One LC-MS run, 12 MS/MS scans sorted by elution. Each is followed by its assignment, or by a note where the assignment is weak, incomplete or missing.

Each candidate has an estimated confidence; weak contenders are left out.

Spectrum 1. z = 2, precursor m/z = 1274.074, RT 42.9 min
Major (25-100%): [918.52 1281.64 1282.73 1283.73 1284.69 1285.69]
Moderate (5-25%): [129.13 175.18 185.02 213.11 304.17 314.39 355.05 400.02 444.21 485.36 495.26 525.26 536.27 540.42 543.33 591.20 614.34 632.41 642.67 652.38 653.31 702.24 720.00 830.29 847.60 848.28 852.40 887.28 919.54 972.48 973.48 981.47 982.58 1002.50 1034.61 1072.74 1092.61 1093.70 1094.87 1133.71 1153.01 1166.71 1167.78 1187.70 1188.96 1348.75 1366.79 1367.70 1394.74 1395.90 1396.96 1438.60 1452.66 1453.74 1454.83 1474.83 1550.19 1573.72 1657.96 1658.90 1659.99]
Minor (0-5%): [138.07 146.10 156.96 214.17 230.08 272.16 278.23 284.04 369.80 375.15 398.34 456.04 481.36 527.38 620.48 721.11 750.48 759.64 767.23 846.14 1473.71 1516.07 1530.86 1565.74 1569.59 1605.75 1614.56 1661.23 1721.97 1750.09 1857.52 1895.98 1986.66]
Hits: {"VDSAATSGYEIGNPPDYRGQSCMK selected as M+1": "90%"}
Peak identities:
| m/z | ion |
|---|---|
| 1281.64 | y11 |
| 1166.71 | y22²⁺ or y10-H2O |
| 972.48 | y8 |
| 1133.71 | b12-H2O |
| 981.47 | b10 |
| 632.41 | b7 |
| 129.13 | y1-H2O |
| 653.31 | y6 |
| 614.34 | b7-H2O |
| 852.40 | b9 |
| 1452.66 | y13 |
| 444.21 | b5 |
| 527.38 | b6-H2O |
| 278.23 | y2 |
| 284.04 | b3-H2O |
| 1565.74 | y14 |

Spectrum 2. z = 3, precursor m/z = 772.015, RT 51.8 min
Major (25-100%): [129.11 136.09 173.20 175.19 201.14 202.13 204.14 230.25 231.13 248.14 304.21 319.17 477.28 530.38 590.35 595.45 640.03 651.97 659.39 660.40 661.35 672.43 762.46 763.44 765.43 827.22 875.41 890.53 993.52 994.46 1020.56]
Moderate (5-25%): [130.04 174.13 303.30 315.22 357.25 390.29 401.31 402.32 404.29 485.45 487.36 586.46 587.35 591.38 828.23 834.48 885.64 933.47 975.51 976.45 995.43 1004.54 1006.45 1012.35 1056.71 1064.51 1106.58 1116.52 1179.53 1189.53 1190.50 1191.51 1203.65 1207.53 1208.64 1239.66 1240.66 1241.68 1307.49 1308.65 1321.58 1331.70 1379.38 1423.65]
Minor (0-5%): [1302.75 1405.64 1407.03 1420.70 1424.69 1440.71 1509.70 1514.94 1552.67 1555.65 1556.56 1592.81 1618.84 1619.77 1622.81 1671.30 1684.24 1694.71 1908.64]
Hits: {"NSSEEKEAMNSICQTALSADGK selected as M+1": "85%"}
Peak identities:
| m/z | ion |
|---|---|
| 993.52 | y10 |
| 129.11 | y1-H2O |
| 762.46 | y8 |
| 477.28 | y5 |
| 994.46 | y10+i |
| 661.35 | y7 |
| 202.13 | b2 |
| 590.35 | y6 |
| 595.45 | b11-H2O²⁺ |
| 875.41 | b8 |
| 827.22 | b15²⁺ |
| 890.53 | y9 |
| 651.97 | b12-H2O²⁺ |
| 319.17 | y3 |
| 204.14 | y2 |
| 976.45 | y10-NH3 |
| 975.51 | y10-H2O |
| 390.29 | y4 |
| 1006.45 | b9 |
| 1190.50 | b11-NH3 |
| 1056.71 | y20²⁺ |
| 1106.58 | y11 |
| 591.38 | y6+i |
| 1207.53 | b11 |
| 1191.51 | b11-NH3+i |
| 1189.53 | b11-H2O |
| 1208.64 | b11+i |
| 1423.65 | b13 |
| 1302.75 | b12-H2O |
| 1424.69 | b13+i |
| 1405.64 | b13-H2O |
| 1420.70 | y14-H2O |
| 1509.70 | y15 |

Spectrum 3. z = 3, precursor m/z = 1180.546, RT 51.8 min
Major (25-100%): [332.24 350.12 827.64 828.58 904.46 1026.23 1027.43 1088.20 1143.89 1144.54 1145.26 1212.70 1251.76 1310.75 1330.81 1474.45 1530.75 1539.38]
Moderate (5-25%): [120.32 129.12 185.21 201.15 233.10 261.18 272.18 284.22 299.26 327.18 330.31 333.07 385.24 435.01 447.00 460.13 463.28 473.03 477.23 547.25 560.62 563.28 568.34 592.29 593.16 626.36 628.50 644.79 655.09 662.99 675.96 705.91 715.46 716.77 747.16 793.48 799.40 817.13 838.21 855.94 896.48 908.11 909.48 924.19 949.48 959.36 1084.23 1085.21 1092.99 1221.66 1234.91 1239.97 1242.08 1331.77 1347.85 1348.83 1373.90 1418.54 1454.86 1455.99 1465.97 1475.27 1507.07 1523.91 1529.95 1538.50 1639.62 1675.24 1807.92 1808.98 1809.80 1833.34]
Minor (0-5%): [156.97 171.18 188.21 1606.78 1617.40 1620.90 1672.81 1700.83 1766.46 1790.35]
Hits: {"DSFIENSSSNCTSGSSKPNSPSISPSILSNTEHK selected as M+1": "70%", "DSFIENSSSN[+0.9840]CTSGSSKPNSPSISPSILSNTEHK": "15%"}
Deamidation and a 13C precursor both add about 1 Da.
Peak identities (best match):
| m/z | ion |
|---|---|
| 350.12 | b3 |
| 332.24 | b3-H2O |
| 904.46 | y17²⁺ |
| 1026.23 | y30³⁺ |
| 1212.70 | y11 |
| 1474.45 | y29²⁺ |
| 715.46 | y6 |
| 120.32 | F immonium |
| 1373.90 | y27²⁺ |
| 1084.23 | y21²⁺ |
| 129.12 | y1-H2O |
| 793.48 | b7 |
| 592.29 | b5 |
| 949.48 | b9-H2O |
| 463.28 | b4 |
| 628.50 | y5 |
| 185.21 | b2-H2O |
| 1529.95 | y30-H2O²⁺ |
| 1807.92 | y17 |
| 284.22 | y2 |
| 1808.98 | y17+i |

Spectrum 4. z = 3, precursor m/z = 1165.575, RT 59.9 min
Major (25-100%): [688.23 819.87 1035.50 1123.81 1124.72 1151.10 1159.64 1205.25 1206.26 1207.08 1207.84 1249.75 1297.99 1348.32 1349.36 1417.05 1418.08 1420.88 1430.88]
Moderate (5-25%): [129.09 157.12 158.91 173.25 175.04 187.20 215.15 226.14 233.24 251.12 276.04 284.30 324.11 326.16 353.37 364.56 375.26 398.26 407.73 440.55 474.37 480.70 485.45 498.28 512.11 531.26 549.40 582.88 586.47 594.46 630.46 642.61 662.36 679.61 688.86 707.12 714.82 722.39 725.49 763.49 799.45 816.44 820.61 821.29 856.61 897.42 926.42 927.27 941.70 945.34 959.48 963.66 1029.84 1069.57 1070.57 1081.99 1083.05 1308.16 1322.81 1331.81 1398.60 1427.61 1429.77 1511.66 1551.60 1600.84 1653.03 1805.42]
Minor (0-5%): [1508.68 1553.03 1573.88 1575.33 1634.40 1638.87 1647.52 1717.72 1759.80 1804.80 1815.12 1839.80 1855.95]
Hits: {"TSSDSALHTSVMNPSPQDTYPGPTPPSILPSRR selected as M+1": "90%"}
Peak identities:
| m/z | ion |
|---|---|
| 1159.64 | prec-H2O³⁺ |
| 1123.81 | y10 |
| 1348.32 | y25²⁺ |
| 1124.72 | y10+i |
| 1297.99 | y24²⁺ |
| 1035.50 | y29³⁺ |
| 1417.05 | y26²⁺ |
| 688.23 | y13²⁺ |
| 941.70 | y17²⁺ |
| 1331.81 | b13 |
| 799.45 | b8 |
| 1081.99 | y20²⁺ |
| 512.11 | y9²⁺ |
| 175.04 | y1 |
| 662.36 | b7 |
| 531.26 | b6-H2O |
| 549.40 | b6 |
| 276.04 | b3 |
| 1600.84 | y30-H2O²⁺ |
| 1638.87 | y15 |
| 1855.95 | b18 |

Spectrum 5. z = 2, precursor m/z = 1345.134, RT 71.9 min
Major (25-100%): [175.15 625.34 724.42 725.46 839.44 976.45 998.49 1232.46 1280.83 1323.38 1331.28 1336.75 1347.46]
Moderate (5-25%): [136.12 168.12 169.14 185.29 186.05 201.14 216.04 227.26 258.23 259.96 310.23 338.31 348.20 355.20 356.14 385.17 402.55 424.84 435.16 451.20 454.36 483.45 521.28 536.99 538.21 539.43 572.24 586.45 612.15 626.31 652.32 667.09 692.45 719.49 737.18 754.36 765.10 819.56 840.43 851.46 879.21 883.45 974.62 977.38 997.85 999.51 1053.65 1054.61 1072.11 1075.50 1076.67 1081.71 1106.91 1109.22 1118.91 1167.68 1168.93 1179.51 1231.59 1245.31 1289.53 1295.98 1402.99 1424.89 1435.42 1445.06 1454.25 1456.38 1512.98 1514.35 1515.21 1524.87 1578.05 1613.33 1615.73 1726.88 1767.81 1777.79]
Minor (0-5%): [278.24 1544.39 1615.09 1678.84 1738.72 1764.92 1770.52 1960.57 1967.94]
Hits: {"ISM[+15.9949]FCHVEPE[-18.0106]QVICVHDVSSIYR": "30%"}
Peak identities:
| m/z | ion |
|---|---|
| 724.42 | y6 |
| 839.44 | y7 |
| 976.45 | y8 |
| 175.15 | y1 |
| 625.34 | y5 |
| 725.46 | y6+i |
| 338.31 | y2 |
| 977.38 | y8+i |
| 1245.31 | y21²⁺ |
| 1075.50 | y9 |
| 348.20 | b3 |
| 840.43 | y7+i |
| 521.28 | y4-NH3 |
| 538.21 | y4 |
| 626.31 | y5+i |
| 451.20 | y3 |
| 201.14 | b2 |
| 136.12 | Y immonium |
| 1726.88 | y15 |

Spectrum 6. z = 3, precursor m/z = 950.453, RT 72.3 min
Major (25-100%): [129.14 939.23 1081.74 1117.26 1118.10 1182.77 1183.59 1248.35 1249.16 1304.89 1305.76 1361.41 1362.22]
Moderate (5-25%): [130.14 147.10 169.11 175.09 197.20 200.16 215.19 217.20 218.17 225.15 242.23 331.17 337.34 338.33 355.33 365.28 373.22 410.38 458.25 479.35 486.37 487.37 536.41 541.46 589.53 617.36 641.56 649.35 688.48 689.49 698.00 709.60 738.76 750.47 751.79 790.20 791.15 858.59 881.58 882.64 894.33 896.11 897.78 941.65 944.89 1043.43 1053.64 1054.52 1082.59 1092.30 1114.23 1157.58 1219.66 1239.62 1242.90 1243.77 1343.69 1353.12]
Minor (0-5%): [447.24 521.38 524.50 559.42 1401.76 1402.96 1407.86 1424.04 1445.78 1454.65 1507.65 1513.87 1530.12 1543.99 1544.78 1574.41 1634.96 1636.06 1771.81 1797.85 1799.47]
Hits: unidentified

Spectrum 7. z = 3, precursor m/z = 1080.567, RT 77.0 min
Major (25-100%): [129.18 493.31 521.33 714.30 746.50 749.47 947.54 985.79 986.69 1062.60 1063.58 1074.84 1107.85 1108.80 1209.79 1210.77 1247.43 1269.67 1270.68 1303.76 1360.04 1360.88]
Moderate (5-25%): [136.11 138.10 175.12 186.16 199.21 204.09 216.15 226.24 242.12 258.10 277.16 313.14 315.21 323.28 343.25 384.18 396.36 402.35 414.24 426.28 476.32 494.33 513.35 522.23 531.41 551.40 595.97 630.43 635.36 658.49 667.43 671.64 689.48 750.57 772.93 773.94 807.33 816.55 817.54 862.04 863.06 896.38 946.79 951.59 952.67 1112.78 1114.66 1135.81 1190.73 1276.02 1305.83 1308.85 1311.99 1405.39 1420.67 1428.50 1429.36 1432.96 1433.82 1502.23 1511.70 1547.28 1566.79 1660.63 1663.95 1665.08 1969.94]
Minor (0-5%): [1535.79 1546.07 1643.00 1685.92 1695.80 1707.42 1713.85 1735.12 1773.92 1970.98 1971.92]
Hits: {"LAQAHPAGPPTLDPVN[Deamidated]DLQLKDMSVVEGGLR": "40%", "LAQAHPAGPPTLDPVNDLQ[Deamidated]LKDMSVVEGGLR": "30%", "LAQAHPAGPPTLDPVNDLQLKDMSVVEGGLR selected as M+1": "25%"}
Peak identities (best match):
| m/z | ion |
|---|---|
| 1360.04 | y26²⁺ |
| 985.79 | y18²⁺ |
| 521.33 | b5 |
| 1269.67 | b13 |
| 493.31 | a5 |
| 1074.84 | prec-H2O³⁺ |
| 1062.60 | y10 |
| 1270.68 | b13+i |
| 1247.43 | y23²⁺ or b24-H2O²⁺ |
| 947.54 | y9 |
| 1063.58 | y10+i |
| 1303.76 | y12 |
| 746.50 | b8 |
| 816.55 | y8 |
| 1190.73 | y11 |
| 522.23 | b5+i |
| 1311.99 | y25²⁺ |
| 175.12 | y1 |
| 689.48 | b7 |
| 402.35 | y4 |
| 531.41 | y5 |
| 772.93 | y14²⁺ |
| 313.14 | b3 |
| 595.97 | y11²⁺ |
| 513.35 | y5-H2O |
| 1305.83 | b25²⁺ |
| 384.18 | b4 |
| 635.36 | b13²⁺ |
| 630.43 | y6 |
| 1643.00 | y15-NH3 |
| 1695.80 | b17 |

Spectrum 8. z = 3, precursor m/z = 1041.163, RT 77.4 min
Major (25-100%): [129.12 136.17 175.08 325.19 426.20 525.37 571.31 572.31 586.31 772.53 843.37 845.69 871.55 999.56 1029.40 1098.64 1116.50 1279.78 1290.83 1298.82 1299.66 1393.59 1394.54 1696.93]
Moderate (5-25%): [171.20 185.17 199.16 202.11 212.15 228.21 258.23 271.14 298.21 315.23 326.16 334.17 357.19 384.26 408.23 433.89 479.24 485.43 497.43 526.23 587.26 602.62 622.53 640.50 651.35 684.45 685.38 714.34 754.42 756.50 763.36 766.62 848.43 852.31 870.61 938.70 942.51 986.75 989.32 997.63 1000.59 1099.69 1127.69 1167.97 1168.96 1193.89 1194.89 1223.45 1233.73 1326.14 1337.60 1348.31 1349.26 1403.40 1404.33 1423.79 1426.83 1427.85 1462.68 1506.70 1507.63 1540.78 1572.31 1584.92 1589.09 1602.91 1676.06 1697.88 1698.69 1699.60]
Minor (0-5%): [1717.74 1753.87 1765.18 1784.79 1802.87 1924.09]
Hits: {"TPVQVPLPHPMQMSALGGYSSVSSCNGYGR selected as M+1": "90%"}
Peak identities:
| m/z | ion |
|---|---|
| 1298.82 | y25²⁺ |
| 426.20 | b4 |
| 1393.59 | y14 |
| 525.37 | b5 |
| 1116.50 | y11 |
| 136.17 | Y immonium |
| 843.37 | y8 |
| 175.08 | y1 |
| 1029.40 | y10 |
| 772.53 | b14²⁺ |
| 1394.54 | y14+i |
| 298.21 | b3 |
| 199.16 | b2 |
| 526.23 | b5+i |
| 942.51 | y9 |
| 171.20 | a2 |
| 1348.31 | y26²⁺ |
| 1193.89 | y23²⁺ |
| 485.43 | b9²⁺ |
| 1326.14 | b26-H2O²⁺ |
| 408.23 | b4-H2O |
| 640.50 | y12²⁺ |
| 651.35 | y6-H2O |
| 1507.63 | y15+i |
| 1506.70 | y15 |
| 1784.79 | b17 |

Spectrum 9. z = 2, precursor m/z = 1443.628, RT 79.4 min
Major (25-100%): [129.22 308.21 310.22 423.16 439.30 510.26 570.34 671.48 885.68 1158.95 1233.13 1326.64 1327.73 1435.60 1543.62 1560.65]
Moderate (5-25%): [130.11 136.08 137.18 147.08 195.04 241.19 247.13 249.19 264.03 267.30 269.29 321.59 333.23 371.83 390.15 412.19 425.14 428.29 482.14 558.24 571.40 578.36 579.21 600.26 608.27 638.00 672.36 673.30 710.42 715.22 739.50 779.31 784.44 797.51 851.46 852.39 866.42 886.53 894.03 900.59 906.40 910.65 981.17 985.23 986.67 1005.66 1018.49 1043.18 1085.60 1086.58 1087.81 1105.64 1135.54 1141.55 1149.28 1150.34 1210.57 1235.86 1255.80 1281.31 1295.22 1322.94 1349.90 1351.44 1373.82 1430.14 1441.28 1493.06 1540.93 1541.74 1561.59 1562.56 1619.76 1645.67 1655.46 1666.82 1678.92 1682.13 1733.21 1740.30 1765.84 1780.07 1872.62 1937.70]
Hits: {"LGHMACM[+15.9949]VENECE[-18.0106]DPSQETITFLYK": "15%", "LGHMACM[+15.9949]VENECED[-18.0106]PSQETITFLYK": "10%", "LGHMACM[+15.9949]VENE[-18.0106]CEDPSQETITFLYK": "10%", "LGHMACM[+15.9949]VE[-18.0106]NECEDPSQETITFLYK": "5%"}
Too few site-determining ions to place the modification firmly.
Peak identities (best match):
| m/z | ion |
|---|---|
| 1326.64 | y11 |
| 671.48 | y5 |
| 310.22 | y2 |
| 1327.73 | y11+i |
| 570.34 | y4 |
| 308.21 | b3 |
| 1435.60 | prec-NH3²⁺ |
| 423.16 | y3 |
| 885.68 | y7 |
| 1560.65 | b14 |
| 439.30 | b4 |
| 510.26 | b5 |
| 1543.62 | b14-NH3 |
| 129.22 | y1-H2O |
| 482.14 | a5 |
| 672.36 | y5+i |
| 571.40 | y4+i |
| 1561.59 | b14+i |
| 1085.60 | b10-NH3 |
| 784.44 | y6 |
| 1086.58 | b10-NH3+i |
| 1872.62 | b17 |
| 147.08 | y1 |
| 136.08 | Y immonium |
| 886.53 | y7+i |

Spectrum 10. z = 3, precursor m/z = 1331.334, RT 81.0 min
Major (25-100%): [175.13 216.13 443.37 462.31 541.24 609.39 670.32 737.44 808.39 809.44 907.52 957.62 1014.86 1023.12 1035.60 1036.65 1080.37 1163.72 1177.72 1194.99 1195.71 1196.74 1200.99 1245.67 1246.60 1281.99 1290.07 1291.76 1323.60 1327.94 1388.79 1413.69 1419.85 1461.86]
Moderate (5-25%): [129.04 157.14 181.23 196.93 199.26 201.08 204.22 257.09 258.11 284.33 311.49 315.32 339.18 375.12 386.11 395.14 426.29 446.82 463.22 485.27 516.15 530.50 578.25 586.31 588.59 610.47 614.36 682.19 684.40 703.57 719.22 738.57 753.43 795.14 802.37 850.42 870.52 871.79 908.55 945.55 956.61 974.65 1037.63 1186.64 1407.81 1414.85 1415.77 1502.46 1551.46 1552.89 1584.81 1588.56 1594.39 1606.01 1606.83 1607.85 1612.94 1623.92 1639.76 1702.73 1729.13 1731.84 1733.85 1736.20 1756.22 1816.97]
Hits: {"KQSVNISLSGCQPAPEGYSPTLQWQQQQVAQFSTVR selected as M+1": "90%"}
Peak identities:
| m/z | ion |
|---|---|
| 1290.07 | y22²⁺ |
| 609.39 | y5 |
| 175.13 | y1 |
| 808.39 | y7 |
| 462.31 | y4 |
| 1035.60 | y9 |
| 1413.69 | b14 |
| 1245.67 | b12 |
| 809.44 | y7+i |
| 737.44 | y6 |
| 1291.76 | y11 |
| 1163.72 | y10 |
| 957.62 | b9 |
| 670.32 | b6 |
| 1419.85 | y12 |
| 443.37 | b4 |
| 1036.65 | y9+i |
| 907.52 | y8 |
| 870.52 | b8 |
| 908.55 | y8+i |
| 426.29 | b4-NH3 |
| 1733.85 | y14 |
| 610.47 | y5+i |
| 1639.76 | b16 |
| 157.14 | y1-H2O |

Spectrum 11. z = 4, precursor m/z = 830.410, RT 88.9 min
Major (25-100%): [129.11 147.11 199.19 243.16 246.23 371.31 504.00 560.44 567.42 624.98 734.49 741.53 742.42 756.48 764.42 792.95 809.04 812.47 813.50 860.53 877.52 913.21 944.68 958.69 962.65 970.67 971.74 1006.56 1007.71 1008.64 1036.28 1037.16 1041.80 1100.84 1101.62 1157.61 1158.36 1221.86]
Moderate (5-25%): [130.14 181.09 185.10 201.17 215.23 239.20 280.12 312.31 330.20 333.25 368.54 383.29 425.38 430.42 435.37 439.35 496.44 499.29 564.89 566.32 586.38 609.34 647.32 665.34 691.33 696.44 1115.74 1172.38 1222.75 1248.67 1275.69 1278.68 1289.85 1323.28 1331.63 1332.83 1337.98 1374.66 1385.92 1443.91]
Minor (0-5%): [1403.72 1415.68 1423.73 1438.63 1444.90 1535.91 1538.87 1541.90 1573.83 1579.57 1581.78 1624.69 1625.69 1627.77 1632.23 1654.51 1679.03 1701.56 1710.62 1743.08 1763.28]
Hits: {"PTVHDDVLELEMDELNRHECMAPLTALVK": "90%"}
Peak identities:
| m/z | ion |
|---|---|
| 1036.28 | y18²⁺ |
| 970.67 | y17²⁺ |
| 1100.84 | y19²⁺ |
| 504.00 | b9²⁺ |
| 1006.56 | b9 |
| 741.53 | y7 |
| 764.42 | b7 |
| 792.95 | b20³⁺ |
| 147.11 | y1 |
| 913.21 | y16²⁺ |
| 560.44 | b10²⁺ |
| 734.49 | y19³⁺ |
| 129.11 | y1-H2O |
| 624.98 | b11²⁺ |
| 812.47 | y8 or b14²⁺ |
| 877.52 | b8 |
| 199.19 | b2 |
| 371.31 | y7²⁺ |
| 246.23 | y2 |
| 1221.86 | y21²⁺ |
| 691.33 | y18³⁺ |
| 1289.85 | b22²⁺ |
| 333.25 | b6²⁺ |
| 181.09 | b2-H2O |
| 1248.67 | b11 |
| 665.34 | b6 |
| 439.35 | b8²⁺ |
| 435.37 | b4 |
| 647.32 | b6-H2O |
| 280.12 | b3-H2O |
| 430.42 | y4 |
| 566.32 | y15³⁺ |
| 609.34 | y16³⁺ |
| 1337.98 | b23²⁺ |

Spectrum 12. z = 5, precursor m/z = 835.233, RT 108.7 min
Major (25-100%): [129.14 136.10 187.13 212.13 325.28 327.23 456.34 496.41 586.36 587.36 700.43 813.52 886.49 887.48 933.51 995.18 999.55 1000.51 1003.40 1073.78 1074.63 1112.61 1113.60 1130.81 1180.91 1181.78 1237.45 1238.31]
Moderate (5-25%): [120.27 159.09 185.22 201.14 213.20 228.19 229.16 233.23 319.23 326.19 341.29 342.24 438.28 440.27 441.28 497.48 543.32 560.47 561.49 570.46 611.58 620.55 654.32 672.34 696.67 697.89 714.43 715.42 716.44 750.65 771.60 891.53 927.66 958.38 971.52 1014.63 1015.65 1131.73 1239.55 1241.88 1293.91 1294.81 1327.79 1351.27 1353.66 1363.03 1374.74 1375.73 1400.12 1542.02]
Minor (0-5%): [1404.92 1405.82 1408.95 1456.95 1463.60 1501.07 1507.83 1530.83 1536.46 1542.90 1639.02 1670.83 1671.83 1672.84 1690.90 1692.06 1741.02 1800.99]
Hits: {"KLGFNPNDIIFDPNILTIGTGMEEHN[Deamidated]LYAINFIHATK": "50%", "KLGFNPNDIIFDPNILTIGTGMEEHNLYAIN[Deamidated]FIHATK": "30%"}
Too few site-determining ions to place the modification firmly.
Peak identities (best match):
| m/z | ion |
|---|---|
| 1073.78 | y19²⁺ |
| 1180.91 | y21²⁺ |
| 886.49 | b8 |
| 999.55 | b9 |
| 1237.45 | y22²⁺ |
| 1000.51 | b9+i |
| 1130.81 | y20²⁺ |
| 933.51 | y25³⁺ |
| 1112.61 | b10 |
| 129.14 | y1-H2O |
| 136.10 | Y immonium |
| 887.48 | b8+i |
| 456.34 | y4 |
| 1113.60 | b10+i |
| 995.18 | y17²⁺ |
| 813.52 | y7-NH3 |
| 560.47 | b5 |
| 120.27 | F immonium |
| 1014.63 | y9 |
| 438.28 | y4-H2O |
| 543.32 | b5-NH3 |
| 1400.12 | y25²⁺ |
| 971.52 | a9 |
| 716.44 | y6 |
| 771.60 | b7 |
| 319.23 | y3 |
| 1374.74 | b12 |
| 1351.27 | y24²⁺ |
| 1530.83 | y27²⁺ |
| 1670.83 | a15 |
| 1800.99 | y15 |

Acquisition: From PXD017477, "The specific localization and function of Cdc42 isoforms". The sample was taken from Homo sapiens. Recorded for this sample: strain: HEK; material: cell lysate; extract: GFP-Trap immunoprecipitation, on-bead trypsin/LysC digest; time: 2 days after transfection. Protease for the digest: trypsin. Peptides were fragmented with HCD and the spectra were recorded on Orbitrap Fusion. Fragment m/z values are accurate only to about 0.5.